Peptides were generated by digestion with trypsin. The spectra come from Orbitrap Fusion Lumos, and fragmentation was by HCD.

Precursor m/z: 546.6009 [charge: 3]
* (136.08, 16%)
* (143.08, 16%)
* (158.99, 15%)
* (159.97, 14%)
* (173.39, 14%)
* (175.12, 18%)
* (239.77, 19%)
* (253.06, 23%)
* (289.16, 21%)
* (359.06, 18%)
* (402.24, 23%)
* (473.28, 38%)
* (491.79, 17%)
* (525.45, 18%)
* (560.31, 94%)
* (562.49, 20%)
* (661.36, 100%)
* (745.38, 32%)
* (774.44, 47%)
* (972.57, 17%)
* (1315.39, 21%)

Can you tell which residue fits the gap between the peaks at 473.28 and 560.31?
The two peaks differ by 87.03; this matches serine (S), residue mass 87.03.

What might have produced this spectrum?
1. NDNSASFQLTSALNR (confidence 0.99)

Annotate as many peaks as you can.
175.12 (y1), 289.16 (y2), 402.24 (y3), 473.28 (y4), 560.31 (y5), 661.36 (y6), 774.44 (y7)

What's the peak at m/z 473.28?
Ion: y4. m/z: 473.28. Corresponds to the last 4 residues (ALNR), charge 1+.

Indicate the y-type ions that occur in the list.
y1, y2, y3, y4, y5, y6 and y7.